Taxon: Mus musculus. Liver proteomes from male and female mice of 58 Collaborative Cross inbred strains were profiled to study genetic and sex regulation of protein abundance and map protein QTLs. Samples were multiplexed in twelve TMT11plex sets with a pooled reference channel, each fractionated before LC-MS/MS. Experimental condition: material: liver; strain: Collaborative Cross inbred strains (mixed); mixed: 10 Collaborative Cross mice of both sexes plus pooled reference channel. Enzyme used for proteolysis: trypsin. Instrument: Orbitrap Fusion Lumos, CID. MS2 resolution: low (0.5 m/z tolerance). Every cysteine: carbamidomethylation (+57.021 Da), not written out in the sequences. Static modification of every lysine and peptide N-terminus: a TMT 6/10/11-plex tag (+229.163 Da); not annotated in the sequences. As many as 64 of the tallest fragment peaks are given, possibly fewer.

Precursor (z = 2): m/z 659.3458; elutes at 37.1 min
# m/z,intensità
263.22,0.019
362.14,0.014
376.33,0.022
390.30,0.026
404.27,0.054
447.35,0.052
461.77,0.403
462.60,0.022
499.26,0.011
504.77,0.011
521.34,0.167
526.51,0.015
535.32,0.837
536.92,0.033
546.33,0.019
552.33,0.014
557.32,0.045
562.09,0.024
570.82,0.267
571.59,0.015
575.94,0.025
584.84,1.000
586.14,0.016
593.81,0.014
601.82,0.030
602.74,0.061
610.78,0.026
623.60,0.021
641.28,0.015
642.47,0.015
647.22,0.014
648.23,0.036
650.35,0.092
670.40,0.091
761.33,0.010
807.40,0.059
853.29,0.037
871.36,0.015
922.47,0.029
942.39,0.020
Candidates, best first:
1. QAQLHDFVM | secure
Calculated mass: 1316.6750 Da
Precursor error: +1.6 ppm
Share of listed intensity explained: 72%
Bond coverage: 6 of 8
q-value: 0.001
Measured neutral mass: 1316.677 Da
Specificity: one end was not made by the enzyme
Fragment annotation: b5 2+ = 404.27, b6 2+ = 461.77, b7 2+ = 535.32, b3 = 557.32, b8 2+ = 584.84, y5 = 648.23, prec-H2O 2+ = 650.35, b4 = 670.40, b5 = 807.40, b6 = 922.47